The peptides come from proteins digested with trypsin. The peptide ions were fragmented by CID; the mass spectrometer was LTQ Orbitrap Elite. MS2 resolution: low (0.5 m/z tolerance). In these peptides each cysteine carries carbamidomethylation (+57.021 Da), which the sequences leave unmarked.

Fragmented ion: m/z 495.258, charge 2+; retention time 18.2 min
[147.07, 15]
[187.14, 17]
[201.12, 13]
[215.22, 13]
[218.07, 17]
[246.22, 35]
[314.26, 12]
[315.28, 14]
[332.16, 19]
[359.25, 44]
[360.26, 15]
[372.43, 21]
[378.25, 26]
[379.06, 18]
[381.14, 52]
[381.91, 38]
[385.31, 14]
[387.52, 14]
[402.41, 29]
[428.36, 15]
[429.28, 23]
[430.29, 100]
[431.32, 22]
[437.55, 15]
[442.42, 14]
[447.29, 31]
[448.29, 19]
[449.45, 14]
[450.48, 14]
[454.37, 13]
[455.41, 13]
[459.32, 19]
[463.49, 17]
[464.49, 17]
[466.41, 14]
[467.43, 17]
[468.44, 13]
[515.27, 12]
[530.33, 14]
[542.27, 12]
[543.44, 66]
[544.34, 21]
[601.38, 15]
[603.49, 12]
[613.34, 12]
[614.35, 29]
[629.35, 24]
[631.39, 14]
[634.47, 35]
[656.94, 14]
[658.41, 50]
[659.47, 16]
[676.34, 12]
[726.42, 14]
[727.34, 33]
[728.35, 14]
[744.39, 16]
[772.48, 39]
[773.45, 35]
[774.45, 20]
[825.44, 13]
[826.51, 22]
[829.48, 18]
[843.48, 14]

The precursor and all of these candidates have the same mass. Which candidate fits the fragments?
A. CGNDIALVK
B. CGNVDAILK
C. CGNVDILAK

It's A: CGNDIALVK. Matching the b and y ions to the spectrum gives 15 for A, 8 for B and 9 for C.

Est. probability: 99%
Ion assignments:
y4	430.29
y5	543.44
y6	658.41
y3	359.25
y7	772.48
y2	246.22
b7-NH3	727.34
b4	447.29
y4 isotope	431.32
y5 isotope	544.34
b3	332.16
y8	829.48
b2	218.07
y6 isotope	659.47
b7	744.39
y3 isotope	360.26
y1	147.07
b8	843.48
b7-H2O	726.42
b7-NH3 isotope	728.35
b8-H2O	825.44
b5-H2O	542.27
b6-H2O	613.34